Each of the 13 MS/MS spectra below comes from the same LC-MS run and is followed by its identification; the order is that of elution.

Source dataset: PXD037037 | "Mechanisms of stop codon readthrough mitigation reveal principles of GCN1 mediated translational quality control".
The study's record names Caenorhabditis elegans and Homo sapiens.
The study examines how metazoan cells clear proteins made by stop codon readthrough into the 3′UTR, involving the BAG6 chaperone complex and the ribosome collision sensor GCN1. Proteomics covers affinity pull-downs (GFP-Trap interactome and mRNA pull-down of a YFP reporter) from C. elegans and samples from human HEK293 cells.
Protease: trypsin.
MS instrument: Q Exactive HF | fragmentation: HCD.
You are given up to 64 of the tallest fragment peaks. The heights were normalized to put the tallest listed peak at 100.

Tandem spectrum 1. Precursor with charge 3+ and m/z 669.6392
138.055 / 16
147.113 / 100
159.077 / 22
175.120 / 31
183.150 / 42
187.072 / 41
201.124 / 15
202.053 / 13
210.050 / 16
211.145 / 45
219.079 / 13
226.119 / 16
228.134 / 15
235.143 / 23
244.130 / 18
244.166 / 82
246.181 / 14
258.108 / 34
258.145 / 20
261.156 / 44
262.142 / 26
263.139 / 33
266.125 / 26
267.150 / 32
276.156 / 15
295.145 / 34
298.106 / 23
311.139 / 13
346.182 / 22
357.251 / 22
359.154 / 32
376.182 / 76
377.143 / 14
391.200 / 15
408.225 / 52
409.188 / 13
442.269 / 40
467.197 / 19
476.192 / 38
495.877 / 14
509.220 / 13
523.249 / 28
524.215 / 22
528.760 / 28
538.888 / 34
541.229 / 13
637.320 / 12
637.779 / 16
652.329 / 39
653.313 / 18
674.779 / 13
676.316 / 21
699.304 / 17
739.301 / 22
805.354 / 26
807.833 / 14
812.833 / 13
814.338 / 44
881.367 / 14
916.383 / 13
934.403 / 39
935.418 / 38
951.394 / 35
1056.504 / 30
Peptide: HPDRNTDDPNAHDEFVK [0.90]
Calculated mass: 2005.8878 Da; Cleavages seen: 6 of 16; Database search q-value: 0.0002; Observed mass: 2005.896 Da; Residues the ladder does not order: P2-D8, P9-H12, D13-E14
Marked peaks: 147.113 = y1, 246.181 = y2, 467.197 = b8-18^2, 476.192 = b8^2, 528.760 = y9^2, 637.320 = y5, 807.833 = b14^2, 881.367 = b15^2, 935.418 = y16^2, 951.394 = b8, 1056.504 = y9

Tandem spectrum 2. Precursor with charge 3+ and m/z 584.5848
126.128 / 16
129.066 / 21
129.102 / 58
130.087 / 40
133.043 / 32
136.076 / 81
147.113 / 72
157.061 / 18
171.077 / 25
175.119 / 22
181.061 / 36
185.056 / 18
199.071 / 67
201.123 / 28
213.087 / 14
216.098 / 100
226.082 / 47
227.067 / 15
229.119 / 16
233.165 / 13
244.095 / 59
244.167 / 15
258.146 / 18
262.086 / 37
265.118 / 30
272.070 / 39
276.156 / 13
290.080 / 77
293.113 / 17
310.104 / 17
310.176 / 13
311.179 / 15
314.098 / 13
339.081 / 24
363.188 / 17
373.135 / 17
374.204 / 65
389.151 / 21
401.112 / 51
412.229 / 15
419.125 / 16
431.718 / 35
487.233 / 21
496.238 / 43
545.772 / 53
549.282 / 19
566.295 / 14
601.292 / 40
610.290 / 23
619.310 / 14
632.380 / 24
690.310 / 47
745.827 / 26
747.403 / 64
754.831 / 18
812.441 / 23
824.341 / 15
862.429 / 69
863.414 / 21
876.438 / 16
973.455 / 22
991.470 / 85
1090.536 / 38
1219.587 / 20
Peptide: NEEC[Carbamidomethyl]EAEEERLSEK [0.99]
Calculated mass: 1750.7316 Da; Cleavages seen: 8 of 13; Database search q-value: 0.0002; Observed mass: 1750.733 Da; Residues the ladder does not order: N1-E2, A6-E9, R10-L11
Marked peaks: 129.102 = y1-18, 130.087 = y1-17, 133.043 = imm C(cam), 147.113 = y1, 216.098 = a2, 226.082 = b2-18, 227.067 = b2-17, 244.095 = b2, 258.146 = y2-18, 276.156 = y2, 363.188 = y3, 373.135 = b3, 401.112 = internal EEC[Carbamidomethyl]-18, 419.125 = internal EEC[Carbamidomethyl], 545.772 = y9^2, 601.292 = y10-18^2, 610.290 = y10^2, 632.380 = y5, 690.310 = y11^2, 745.827 = y12-18^2, 754.831 = y12^2, 1090.536 = y9, 1219.587 = y10

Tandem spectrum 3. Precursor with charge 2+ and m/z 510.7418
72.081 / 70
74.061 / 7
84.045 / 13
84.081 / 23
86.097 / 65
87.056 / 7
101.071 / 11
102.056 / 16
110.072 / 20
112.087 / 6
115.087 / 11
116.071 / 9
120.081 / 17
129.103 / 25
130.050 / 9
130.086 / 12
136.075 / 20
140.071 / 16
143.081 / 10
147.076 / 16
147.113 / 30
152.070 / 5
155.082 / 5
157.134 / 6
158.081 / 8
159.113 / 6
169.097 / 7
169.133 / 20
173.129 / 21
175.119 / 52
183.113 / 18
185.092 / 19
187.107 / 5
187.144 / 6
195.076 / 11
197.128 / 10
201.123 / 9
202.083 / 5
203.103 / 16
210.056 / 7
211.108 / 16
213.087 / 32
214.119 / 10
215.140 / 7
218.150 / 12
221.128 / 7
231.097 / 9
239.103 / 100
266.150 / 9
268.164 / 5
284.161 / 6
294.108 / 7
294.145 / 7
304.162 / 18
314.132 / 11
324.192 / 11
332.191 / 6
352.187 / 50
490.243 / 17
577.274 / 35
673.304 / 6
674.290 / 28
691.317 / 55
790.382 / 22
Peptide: ETVNSWER [0.99]
Calculated mass: 1019.4672 Da; Cleavages seen: 6 of 7; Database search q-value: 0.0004; Observed mass: 1019.469 Da; Residues the ladder does not order: E1-T2
Marked peaks: 72.081 = imm V, 74.061 = imm T, 84.045 = imm E-18, 87.056 = imm N, 102.056 = a1, 112.087 = imm R-17, 175.119 = y1, 203.103 = a2, 213.087 = b2-18, 231.097 = b2, 304.162 = y2, 490.243 = y3, 577.274 = y4, 673.304 = y5-18, 674.290 = y5-17, 691.317 = y5, 790.382 = y6

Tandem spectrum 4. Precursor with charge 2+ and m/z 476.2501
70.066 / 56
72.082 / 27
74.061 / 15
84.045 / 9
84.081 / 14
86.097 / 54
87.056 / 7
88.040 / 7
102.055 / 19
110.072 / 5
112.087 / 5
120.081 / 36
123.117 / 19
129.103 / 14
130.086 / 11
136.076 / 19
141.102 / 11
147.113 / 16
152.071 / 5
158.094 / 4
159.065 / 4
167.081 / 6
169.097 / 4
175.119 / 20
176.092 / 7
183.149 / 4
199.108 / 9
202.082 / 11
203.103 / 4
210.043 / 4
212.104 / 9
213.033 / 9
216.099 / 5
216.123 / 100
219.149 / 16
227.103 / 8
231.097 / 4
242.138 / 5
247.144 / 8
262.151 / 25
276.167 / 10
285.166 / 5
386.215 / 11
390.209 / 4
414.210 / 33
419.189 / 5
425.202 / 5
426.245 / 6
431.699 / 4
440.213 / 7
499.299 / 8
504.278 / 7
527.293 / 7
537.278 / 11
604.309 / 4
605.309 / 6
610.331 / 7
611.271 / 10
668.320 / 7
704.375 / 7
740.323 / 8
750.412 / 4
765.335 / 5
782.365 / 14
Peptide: SNFVVETR [0.90]
Calculated mass: 950.4821 Da; Cleavages seen: 4 of 7; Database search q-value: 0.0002; Observed mass: 950.486 Da; Residues the ladder does not order: S1-N2, F3-V4, V5-E6
Marked peaks: 72.082 = imm V, 74.061 = imm T, 84.045 = imm E-18, 87.056 = imm N, 102.055 = imm E, 112.087 = imm R-17, 120.081 = imm F, 158.094 = y1-17, 175.119 = y1, 202.082 = b2, 276.167 = y2, 504.278 = y4, 750.412 = y6
Another precursor seems to contribute: APNMFNTR, 2+, precursor 475.73. Ions: 169.097 = b2, 390.209 = y3, 537.278 = y4, 668.320 = y5, 782.365 = y6

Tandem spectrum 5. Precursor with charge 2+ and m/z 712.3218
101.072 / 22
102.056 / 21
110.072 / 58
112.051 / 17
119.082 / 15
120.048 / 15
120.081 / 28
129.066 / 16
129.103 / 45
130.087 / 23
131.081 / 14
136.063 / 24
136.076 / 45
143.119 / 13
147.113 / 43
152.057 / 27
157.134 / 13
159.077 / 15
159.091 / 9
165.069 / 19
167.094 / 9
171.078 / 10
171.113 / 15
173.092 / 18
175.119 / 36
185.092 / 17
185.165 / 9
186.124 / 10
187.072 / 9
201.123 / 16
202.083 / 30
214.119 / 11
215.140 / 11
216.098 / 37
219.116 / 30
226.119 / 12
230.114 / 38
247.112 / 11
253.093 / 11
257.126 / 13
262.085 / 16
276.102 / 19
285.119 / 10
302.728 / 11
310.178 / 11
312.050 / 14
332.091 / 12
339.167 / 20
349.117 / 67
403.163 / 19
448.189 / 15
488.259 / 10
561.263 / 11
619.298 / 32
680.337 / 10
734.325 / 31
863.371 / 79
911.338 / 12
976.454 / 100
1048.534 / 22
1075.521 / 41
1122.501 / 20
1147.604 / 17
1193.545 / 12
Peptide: SNM[Oxidation]VIEDMNQAR [0.99]
Calculated mass: 1422.6231 Da; Cleavages seen: 8 of 11; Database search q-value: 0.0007; Observed mass: 1422.629 Da; Residues the ladder does not order: S1-N2, N9-A11
Marked peaks: 101.072 = imm Q, 102.056 = imm E, 175.119 = y1, 202.083 = b2, 285.119 = b3-64, 332.091 = b3-17, 349.117 = b3, 448.189 = b4, 488.259 = y4, 619.298 = y5, 734.325 = y6, 863.371 = y7, 976.454 = y8, 1075.521 = y9

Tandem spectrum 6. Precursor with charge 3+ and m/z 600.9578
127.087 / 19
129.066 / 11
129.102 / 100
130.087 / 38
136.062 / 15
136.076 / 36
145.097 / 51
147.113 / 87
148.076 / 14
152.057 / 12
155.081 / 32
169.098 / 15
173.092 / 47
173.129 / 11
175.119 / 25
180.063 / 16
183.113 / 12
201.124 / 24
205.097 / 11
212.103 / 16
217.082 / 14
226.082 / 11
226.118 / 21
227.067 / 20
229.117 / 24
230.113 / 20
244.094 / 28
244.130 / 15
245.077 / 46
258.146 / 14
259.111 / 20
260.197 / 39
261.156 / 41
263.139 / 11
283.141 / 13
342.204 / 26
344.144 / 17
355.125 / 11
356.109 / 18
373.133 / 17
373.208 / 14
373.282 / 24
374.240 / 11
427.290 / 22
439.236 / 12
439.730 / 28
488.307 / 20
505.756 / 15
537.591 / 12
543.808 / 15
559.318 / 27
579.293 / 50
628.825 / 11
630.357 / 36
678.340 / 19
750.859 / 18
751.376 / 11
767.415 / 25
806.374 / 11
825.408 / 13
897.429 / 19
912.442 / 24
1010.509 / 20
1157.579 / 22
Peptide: ATQDEVFDQHAANLNK [0.99]
Calculated mass: 1799.8438 Da; Cleavages seen: 11 of 15; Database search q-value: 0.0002; Observed mass: 1799.852 Da; Residues the ladder does not order: A1-T2, D4-E5, D8-Q9, A12-N13
Marked peaks: 129.102 = y1-18, 130.087 = y1-17, 145.097 = a2, 147.113 = y1, 155.081 = b2-18, 173.092 = b2, 244.130 = y2-17, 261.156 = y2, 283.141 = b3-18, 344.144 = internal DEV, 355.125 = internal QDE-18, 373.133 = internal QDE, 374.240 = y3, 439.730 = y8-17^2, 505.756 = y9^2, 559.318 = y5, 579.293 = y10^2, 628.825 = y11^2, 630.357 = y6, 750.859 = y13^2, 767.415 = y7, 806.374 = y14-17^2, 1010.509 = y9, 1157.579 = y10

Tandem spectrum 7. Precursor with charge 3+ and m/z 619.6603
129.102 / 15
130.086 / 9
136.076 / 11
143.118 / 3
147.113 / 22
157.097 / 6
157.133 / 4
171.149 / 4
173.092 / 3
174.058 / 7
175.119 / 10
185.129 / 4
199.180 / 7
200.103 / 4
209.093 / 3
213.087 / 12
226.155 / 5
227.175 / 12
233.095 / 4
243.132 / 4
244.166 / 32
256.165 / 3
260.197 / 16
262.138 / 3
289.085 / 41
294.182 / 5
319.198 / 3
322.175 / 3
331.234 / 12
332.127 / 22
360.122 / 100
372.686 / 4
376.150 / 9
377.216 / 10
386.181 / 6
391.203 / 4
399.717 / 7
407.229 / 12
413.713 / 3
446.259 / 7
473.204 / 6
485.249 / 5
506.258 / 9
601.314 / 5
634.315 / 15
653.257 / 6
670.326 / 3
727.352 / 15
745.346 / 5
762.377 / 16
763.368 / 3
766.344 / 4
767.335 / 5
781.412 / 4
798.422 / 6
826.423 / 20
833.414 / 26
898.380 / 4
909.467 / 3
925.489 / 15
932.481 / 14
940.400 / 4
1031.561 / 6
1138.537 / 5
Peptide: FTHVGQGVVVAQQETTR [0.99]
Calculated mass: 1855.9541 Da; Cleavages seen: 12 of 16; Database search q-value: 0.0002; Observed mass: 1855.959 Da; Residues the ladder does not order: F1-H3, G5-Q6
Marked peaks: 175.119 = y1, 243.132 = b4^2, 256.165 = internal GVV, 372.686 = y6-18^2, 377.216 = y3, 386.181 = b3, 413.713 = b8^2, 485.249 = b4, 506.258 = y4, 634.315 = y5, 670.326 = b6, 727.352 = b7, 745.346 = y6-17, 762.377 = y6, 798.422 = a8, 826.423 = b8, 833.414 = y7, 925.489 = b9, 932.481 = y8, 1031.561 = y9

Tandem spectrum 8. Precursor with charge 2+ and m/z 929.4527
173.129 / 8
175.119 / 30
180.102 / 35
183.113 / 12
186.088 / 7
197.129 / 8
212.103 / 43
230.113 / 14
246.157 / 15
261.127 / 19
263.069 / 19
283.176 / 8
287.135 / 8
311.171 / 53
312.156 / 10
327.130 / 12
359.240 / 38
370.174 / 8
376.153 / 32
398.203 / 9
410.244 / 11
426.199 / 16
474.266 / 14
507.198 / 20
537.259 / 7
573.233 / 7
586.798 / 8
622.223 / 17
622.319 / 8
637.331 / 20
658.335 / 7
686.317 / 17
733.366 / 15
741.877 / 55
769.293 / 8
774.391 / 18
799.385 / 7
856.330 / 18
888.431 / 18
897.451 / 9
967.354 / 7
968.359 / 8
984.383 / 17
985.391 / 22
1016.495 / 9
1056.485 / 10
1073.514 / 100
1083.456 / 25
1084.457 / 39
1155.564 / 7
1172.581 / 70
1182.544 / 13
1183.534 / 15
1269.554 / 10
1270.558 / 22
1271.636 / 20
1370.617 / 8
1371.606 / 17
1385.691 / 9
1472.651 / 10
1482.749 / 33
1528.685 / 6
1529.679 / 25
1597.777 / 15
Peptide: IM[Oxidation]DPNVVGQNHYDIAR [0.99]
Calculated mass: 1856.8839 Da; Cleavages seen: 13 of 15; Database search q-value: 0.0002; Observed mass: 1856.891 Da; Residues the ladder does not order: I1-M2, N5-V6
Marked peaks: 175.119 = y1, 186.088 = internal GQ, 197.129 = b2-64, 212.103 = internal PN, 246.157 = y2, 261.127 = b2, 263.069 = internal M[Oxidation]D, 311.171 = internal PNV, 312.156 = b3-64, 327.130 = internal DPN, 359.240 = y3, 376.153 = b3, 426.199 = internal DPNV, 474.266 = y4, 537.259 = y9^2, 586.798 = y10^2, 622.319 = b6-64, 637.331 = y5, 686.317 = b6, 733.366 = y13-17^2, 741.877 = y13^2, 774.391 = y6, 799.385 = y14^2, 888.431 = y7, 897.451 = parent-64^2, 1016.495 = y8, 1056.485 = y9-17, 1073.514 = y9, 1155.564 = y10-17, 1172.581 = y10, 1385.691 = y12, 1482.749 = y13, 1597.777 = y14

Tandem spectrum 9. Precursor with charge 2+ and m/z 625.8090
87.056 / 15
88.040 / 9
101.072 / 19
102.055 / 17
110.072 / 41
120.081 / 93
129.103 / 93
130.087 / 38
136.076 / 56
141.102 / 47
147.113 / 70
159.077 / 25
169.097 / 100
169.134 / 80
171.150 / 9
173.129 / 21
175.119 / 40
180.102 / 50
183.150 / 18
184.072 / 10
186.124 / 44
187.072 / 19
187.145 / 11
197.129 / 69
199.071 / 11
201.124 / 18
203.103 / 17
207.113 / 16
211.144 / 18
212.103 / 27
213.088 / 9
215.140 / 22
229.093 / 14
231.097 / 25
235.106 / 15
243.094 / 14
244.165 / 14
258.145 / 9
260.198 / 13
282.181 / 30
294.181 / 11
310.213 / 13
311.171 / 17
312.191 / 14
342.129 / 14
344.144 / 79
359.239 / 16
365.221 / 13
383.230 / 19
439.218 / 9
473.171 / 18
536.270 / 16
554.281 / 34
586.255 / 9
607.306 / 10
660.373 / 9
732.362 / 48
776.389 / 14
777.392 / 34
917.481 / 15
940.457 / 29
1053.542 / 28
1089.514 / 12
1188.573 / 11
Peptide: DAFGKPEDMIK [0.99]
Calculated mass: 1249.6013 Da; Cleavages seen: 5 of 10; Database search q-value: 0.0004; Observed mass: 1249.603 Da; Residues the ladder does not order: D1-A2, G4-K5, P6-M9
Marked peaks: 88.040 = a1, 102.055 = imm E, 120.081 = imm F, 129.103 = y1-18, 130.087 = y1-17, 147.113 = y1, 159.077 = a2, 187.072 = b2, 260.198 = y2, 732.362 = y6, 917.481 = y8

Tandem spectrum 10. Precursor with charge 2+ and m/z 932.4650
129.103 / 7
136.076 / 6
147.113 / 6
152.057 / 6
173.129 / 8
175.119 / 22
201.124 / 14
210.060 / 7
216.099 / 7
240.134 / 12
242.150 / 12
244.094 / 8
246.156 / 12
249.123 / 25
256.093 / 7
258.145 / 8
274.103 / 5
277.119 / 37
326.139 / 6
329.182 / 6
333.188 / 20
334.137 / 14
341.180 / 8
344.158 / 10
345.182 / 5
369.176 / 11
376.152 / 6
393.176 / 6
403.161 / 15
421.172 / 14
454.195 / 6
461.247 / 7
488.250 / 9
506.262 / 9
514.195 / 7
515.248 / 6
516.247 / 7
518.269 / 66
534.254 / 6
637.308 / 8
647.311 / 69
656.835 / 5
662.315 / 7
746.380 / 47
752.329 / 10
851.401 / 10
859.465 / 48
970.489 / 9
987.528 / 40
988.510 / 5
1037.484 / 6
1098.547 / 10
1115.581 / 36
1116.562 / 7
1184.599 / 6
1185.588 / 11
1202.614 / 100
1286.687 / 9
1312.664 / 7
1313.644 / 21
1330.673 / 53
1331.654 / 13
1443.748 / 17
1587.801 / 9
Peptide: FEGSLQSQQLVEGQSAR [0.99]
Calculated mass: 1862.9123 Da; Cleavages seen: 15 of 16; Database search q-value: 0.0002; Observed mass: 1862.915 Da; Residues the ladder does not order: F1-E2
Marked peaks: 173.129 = internal SL-28, 175.119 = y1, 201.124 = internal SL, 216.099 = internal QS, 240.134 = internal GSL-18, 242.150 = internal LQ, 246.156 = y2, 249.123 = a2, 256.093 = internal EGS-18, 258.145 = internal GSL, 274.103 = internal EGS, 277.119 = b2, 329.182 = internal SLQ, 333.188 = y3, 334.137 = b3, 344.158 = internal QSQ, 393.176 = a4, 403.161 = b4-18, 421.172 = b4, 461.247 = y4, 506.262 = a5, 516.247 = b5-18, 518.269 = y5, 534.254 = b5, 647.311 = y6, 656.835 = y12-18^2, 662.315 = b6, 746.380 = y7, 859.465 = y8, 970.489 = y9-17, 987.528 = y9, 1098.547 = y10-17, 1115.581 = y10, 1184.599 = y11-18, 1185.588 = y11-17, 1202.614 = y11, 1312.664 = y12-18, 1313.644 = y12-17, 1330.673 = y12, 1443.748 = y13, 1587.801 = y15

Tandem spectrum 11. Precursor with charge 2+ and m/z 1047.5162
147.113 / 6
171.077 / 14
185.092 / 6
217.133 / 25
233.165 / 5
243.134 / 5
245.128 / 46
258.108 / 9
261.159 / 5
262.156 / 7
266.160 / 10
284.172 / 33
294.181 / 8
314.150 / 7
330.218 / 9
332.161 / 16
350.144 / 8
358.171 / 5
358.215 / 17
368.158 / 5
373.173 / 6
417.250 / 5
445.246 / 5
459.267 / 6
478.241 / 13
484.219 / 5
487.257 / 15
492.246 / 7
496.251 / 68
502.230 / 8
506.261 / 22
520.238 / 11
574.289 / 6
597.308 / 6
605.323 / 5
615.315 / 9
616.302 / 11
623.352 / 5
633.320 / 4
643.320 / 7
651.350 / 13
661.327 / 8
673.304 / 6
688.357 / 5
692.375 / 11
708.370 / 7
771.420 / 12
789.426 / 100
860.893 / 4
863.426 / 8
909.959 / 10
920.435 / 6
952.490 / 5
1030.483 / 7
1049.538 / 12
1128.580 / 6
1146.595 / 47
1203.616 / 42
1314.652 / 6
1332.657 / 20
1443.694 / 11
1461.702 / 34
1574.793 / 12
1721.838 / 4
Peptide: TSSPFIEEGPPYPPVPDHK [0.99]
Calculated mass: 2093.0106 Da; Cleavages seen: 14 of 18; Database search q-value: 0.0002; Observed mass: 2093.018 Da; Residues the ladder does not order: T1-S3, P14-V15, P16-D17
Marked peaks: 147.113 = y1, 171.077 = b2-18, 185.092 = internal SP, 217.133 = internal PF-28, 233.165 = internal FI-28, 243.134 = internal IE, 245.128 = internal PF, 258.108 = b3-18, 261.159 = internal FI, 266.160 = y2-18, 284.172 = y2, 294.181 = internal PPV, 314.150 = internal SPF-18, 332.161 = internal SPF, 350.144 = internal PDH, 358.215 = internal PFI, 373.173 = b4, 445.246 = internal SPFI, 478.241 = y4-18, 487.257 = internal PFIE, 492.246 = a5, 496.251 = y4, 502.230 = b5-18, 506.261 = internal PPVPD, 520.238 = b5, 615.315 = b6-18, 616.302 = internal PFIEE, 633.320 = b6, 643.320 = internal PPVPDH, 651.350 = internal PPYPPV, 692.375 = y6, 771.420 = y7-18, 789.426 = y7, 909.959 = y16^2, 952.490 = y8, 1049.538 = y9, 1128.580 = y10-18, 1146.595 = y10, 1203.616 = y11, 1314.652 = y12-18, 1332.657 = y12, 1443.694 = y13-18, 1461.702 = y13, 1574.793 = y14

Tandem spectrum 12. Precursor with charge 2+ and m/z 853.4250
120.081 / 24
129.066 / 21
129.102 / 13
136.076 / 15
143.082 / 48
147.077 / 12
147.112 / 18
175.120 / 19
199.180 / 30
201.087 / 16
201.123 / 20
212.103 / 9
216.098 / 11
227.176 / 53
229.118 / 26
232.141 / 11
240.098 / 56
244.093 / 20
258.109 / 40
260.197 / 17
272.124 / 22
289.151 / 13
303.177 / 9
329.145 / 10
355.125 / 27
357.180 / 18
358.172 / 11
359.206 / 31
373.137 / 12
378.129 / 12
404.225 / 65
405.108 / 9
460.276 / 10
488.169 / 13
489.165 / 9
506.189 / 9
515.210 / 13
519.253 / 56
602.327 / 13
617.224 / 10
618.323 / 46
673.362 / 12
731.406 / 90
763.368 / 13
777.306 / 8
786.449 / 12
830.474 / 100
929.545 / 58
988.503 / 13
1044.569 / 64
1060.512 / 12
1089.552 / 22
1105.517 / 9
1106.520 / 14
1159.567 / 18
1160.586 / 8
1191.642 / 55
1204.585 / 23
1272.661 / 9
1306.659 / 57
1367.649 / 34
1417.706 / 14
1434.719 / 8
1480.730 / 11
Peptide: AAEQDFDVVLVDTAGR [0.99]
Calculated mass: 1704.8319 Da; Cleavages seen: 14 of 15; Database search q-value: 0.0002; Observed mass: 1704.835 Da; Residues the ladder does not order: none
Marked peaks: 120.081 = imm F, 129.066 = internal AG, 143.082 = b2, 175.120 = y1, 201.087 = internal AE, 216.098 = internal QD-28, 232.141 = y2, 240.098 = internal EQ-18, 244.093 = internal QD, 258.109 = internal EQ, 272.124 = b3, 303.177 = y3, 329.145 = internal AEQ, 355.125 = internal EQD-18, 373.137 = internal EQD, 378.129 = internal DFD, 404.225 = y4, 506.189 = internal QDFD, 515.210 = b5, 519.253 = y5, 618.323 = y6, 731.406 = y7, 777.306 = b7, 830.474 = y8, 929.545 = y9, 1044.569 = y10, 1191.642 = y11, 1306.659 = y12, 1417.706 = y13-17, 1434.719 = y13

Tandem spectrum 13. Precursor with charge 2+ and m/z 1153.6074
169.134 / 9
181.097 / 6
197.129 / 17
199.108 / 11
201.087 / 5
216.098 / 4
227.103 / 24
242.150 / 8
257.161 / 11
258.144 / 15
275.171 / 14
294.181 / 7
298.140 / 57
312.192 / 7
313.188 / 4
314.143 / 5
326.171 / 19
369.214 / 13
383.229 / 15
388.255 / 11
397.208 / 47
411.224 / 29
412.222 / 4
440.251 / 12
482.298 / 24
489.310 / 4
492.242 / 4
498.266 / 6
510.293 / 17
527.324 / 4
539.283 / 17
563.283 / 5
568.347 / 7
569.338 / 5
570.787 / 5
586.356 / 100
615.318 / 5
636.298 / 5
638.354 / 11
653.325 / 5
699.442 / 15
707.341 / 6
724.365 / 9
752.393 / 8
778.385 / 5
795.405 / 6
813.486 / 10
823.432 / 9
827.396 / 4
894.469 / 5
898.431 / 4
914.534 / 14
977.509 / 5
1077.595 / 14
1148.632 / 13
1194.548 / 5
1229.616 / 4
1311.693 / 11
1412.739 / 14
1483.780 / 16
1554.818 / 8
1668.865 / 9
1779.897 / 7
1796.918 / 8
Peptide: VPEAIQNAATYAYTNLPTIQK [0.99]
Calculated mass: 2305.1954 Da; Cleavages seen: 17 of 20; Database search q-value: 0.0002; Observed mass: 2305.200 Da; Residues the ladder does not order: V1-P2, P17-T18, Q20-K21
Marked peaks: 169.134 = a2, 181.097 = internal PT-18, 197.129 = b2, 199.108 = internal PT, 201.087 = internal EA, 216.098 = internal TN, 227.103 = internal PE, 242.150 = internal IQ, 257.161 = y2-18, 258.144 = y2-17, 275.171 = y2, 294.181 = internal LPT-18, 298.140 = internal PEA, 312.192 = internal LPT, 313.188 = internal AIQ, 314.143 = internal QNA, 326.171 = b3, 369.214 = a4, 388.255 = y3, 397.208 = b4, 411.224 = internal PEAI, 440.251 = internal PTIQ, 482.298 = a5, 492.242 = internal YTNL, 510.293 = b5, 539.283 = internal PEAIQ, 568.347 = y5-18, 586.356 = y5, 638.354 = b6, 653.325 = internal PEAIQN, 699.442 = y6, 752.393 = b7, 813.486 = y7, 823.432 = b8, 894.469 = b9, 914.534 = y8, 977.509 = b10-18, 1077.595 = y9, 1148.632 = y10, 1229.616 = b12, 1311.693 = y11, 1412.739 = y12, 1483.780 = y13, 1554.818 = y14, 1668.865 = y15, 1779.897 = y16-17, 1796.918 = y16